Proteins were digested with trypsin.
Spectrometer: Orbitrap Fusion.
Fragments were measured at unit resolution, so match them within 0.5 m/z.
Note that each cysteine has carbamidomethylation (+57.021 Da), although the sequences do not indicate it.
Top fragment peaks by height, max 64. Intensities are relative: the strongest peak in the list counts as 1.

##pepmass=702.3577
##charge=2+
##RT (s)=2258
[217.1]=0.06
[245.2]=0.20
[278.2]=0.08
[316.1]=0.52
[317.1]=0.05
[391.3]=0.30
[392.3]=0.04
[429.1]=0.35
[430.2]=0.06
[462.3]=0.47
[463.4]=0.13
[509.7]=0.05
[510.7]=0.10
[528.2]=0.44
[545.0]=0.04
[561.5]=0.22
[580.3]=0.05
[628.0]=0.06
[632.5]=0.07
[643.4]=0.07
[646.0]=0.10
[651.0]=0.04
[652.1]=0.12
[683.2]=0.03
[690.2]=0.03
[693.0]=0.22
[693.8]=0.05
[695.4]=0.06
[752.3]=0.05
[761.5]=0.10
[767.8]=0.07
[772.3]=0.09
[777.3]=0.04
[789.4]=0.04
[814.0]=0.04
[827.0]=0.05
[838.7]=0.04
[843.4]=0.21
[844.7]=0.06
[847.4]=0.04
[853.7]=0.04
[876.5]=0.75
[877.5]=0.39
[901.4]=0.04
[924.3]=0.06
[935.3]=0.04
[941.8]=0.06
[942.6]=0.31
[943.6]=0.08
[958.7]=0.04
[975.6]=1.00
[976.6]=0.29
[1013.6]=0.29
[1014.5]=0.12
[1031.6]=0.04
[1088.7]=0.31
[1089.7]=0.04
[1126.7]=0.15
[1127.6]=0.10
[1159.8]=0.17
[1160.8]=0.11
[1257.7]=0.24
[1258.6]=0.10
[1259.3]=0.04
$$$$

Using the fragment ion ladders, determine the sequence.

Precursor m/z 702.3577, charge 2+, neutral mass 1402.701 Da.

In the y series, reading runs from the C-terminus and begins at water plus a proton (19.018):
y2 278.2: +259.2 = a mass that would fit C(+57.02) + V, or K/Q + M
y3 391.3: +113.1 = L/I
y4 462.3: +71.0 = A
y5 561.5: +99.2 = V
y6 632.5: +71.0 = A
y7 761.5: +129.0 = E
y8 876.5: +115.0 = D
y9 975.6: +99.1 = V
y10 1088.7: +113.1 = L/I
y11 1159.8: +71.1 = A
What remains between the final y ion and the whole peptide (MH+)? 243.9 = a mass that would fit D + E, or F + P, or L/I + M, or M(+15.99) + P

The b series is read from the N-terminus and starts from a proton (1.007):
b2 245.2: +244.2 = a mass that would fit D + E, or F + P, or L/I + M, or M(+15.99) + P
b3 316.1: +70.9 = A
b4 429.1: +113.0 = L/I
b5 528.2: +99.1 = V
b6 643.4: +115.2 = D
b7 772.3: +128.9 = E
b8 843.4: +71.1 = A
b9 942.6: +99.2 = V
b10 1013.6: +71.0 = A
b11 1126.7: +113.1 = L/I
b12 1257.7: +131.0 = M
Subtracting water and the last b ion from MH+: 128.0 = K/Q

Sequence with mass gaps: {244.2}ALVDEAVALM(K/Q). L is written for L/I.

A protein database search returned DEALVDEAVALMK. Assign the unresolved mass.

- DE: calculated 244.070, observed 244.2
The peptide's calculated mass is 1402.701 Da.

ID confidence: confident, 99%
Peak annotations: 217.1 (a2) | 245.2 (b2) | 278.2 (y2) | 316.1 (b3) | 391.3 (y3) | 392.3 (y3 M+1) | 429.1 (b4) | 430.2 (b4 M+1) | 462.3 (y4) | 463.4 (y4 M+1) | 528.2 (b5) | 545.0 (y10^2) | 561.5 (y5) | 632.5 (y6) | 643.4 (b6) | 761.5 (y7) | 772.3 (b7) | 843.4 (b8) | 876.5 (y8) | 877.5 (y8 M+1) | 942.6 (b9) | 943.6 (b9 M+1) | 975.6 (y9) | 976.6 (y9 M+1) | 1013.6 (b10) | 1014.5 (b10 M+1) | 1088.7 (y10) | 1089.7 (y10 M+1) | 1126.7 (b11) | 1127.6 (b11 M+1) | 1159.8 (y11) | 1160.8 (y11 M+1) | 1257.7 (b12) | 1258.6 (b12 M+1)